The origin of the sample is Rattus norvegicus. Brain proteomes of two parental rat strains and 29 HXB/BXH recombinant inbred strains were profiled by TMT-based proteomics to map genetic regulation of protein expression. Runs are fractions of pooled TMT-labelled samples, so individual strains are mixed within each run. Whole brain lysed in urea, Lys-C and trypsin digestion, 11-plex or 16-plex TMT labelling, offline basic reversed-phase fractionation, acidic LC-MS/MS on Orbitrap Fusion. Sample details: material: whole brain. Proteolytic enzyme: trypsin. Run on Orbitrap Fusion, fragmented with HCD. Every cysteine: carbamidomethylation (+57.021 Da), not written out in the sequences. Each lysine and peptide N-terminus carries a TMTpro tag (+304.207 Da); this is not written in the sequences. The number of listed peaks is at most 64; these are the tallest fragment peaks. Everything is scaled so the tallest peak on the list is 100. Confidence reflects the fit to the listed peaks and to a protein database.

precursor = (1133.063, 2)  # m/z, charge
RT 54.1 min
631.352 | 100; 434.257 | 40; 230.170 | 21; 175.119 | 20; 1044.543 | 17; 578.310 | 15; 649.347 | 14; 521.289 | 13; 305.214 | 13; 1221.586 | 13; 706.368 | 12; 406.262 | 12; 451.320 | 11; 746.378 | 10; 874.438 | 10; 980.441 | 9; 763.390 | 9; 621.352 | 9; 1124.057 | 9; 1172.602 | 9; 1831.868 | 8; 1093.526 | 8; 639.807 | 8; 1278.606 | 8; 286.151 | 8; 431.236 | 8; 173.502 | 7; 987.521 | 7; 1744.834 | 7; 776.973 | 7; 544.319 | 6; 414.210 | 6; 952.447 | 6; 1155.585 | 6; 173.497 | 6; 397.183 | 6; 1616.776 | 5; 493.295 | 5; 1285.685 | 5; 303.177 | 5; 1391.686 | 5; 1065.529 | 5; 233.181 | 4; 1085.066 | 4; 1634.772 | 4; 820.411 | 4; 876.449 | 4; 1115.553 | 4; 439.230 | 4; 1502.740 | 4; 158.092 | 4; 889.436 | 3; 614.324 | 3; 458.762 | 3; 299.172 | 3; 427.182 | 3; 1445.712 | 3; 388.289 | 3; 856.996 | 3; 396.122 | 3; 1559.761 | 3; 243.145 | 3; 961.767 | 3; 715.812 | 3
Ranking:
1. ESGAGGGCLQGLQDSLQQR | firm
Calculated monoisotopic mass: 2264.1140 Da; Intensity explained: 81%; Bond coverage: 18 of 18; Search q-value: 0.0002; Species: Rattus norvegicus; Neutral mass: 2264.111 Da; Residues whose order the peaks leave open: none
Assignments:
631.352 | 100 (y5); 434.257 | 40 (b1); 230.170 | 21 (?); 175.119 | 20 (y1); 1044.543 | 17 (y9); 578.310 | 15 (b3); 649.347 | 14 (b4); 521.289 | 13 (b2); 305.214 | 13 (intact tag); 1221.586 | 13 (b10); 706.368 | 12 (b5); 406.262 | 12 (a1); 451.320 | 11 (?); 746.378 | 10 (y6); 874.438 | 10 (y7); 980.441 | 9 (b8); 763.390 | 9 (b6); 621.352 | 9 (a4); 1124.057 | 9 (precursor-H2O(2+)); 1172.602 | 9 (y10); 1831.868 | 8 (y18); 1093.526 | 8 (b9); 639.807 | 8 (?); 1278.606 | 8 (b11); 286.151 | 8 (y2-NH3); 431.236 | 8 (y3); 173.502 | 7 (?); 987.521 | 7 (y8); 1744.834 | 7 (y17); 776.973 | 7 (?); 544.319 | 6 (y4); 414.210 | 6 (y3-NH3); 952.447 | 6 (a8); 1155.585 | 6 (y10-NH3); 173.497 | 6 (?); 397.183 | 6 (?); 1616.776 | 5 (y15); 493.295 | 5 (a2); 1285.685 | 5 (y11); 303.177 | 5 (y2); 1391.686 | 5 (b12); 1065.529 | 5 (a9); 233.181 | 4 (?); 1085.066 | 4 (?); 1634.772 | 4 (b14); 820.411 | 4 (b7); 876.449 | 4 (?); 1115.553 | 4 (?); 439.230 | 4 (?); 1502.740 | 4 (y13); 158.092 | 4 (y1-NH3); 889.436 | 3 (?); 614.324 | 3 (y5-NH3); 458.762 | 3 (?); 299.172 | 3 (internal LQG); 427.182 | 3 (?); 1445.712 | 3 (y12); 388.289 | 3 (?); 856.996 | 3 (?); 396.122 | 3 (?); 1559.761 | 3 (y14); 243.145 | 3 (?); 961.767 | 3 (?); 715.812 | 3 (?)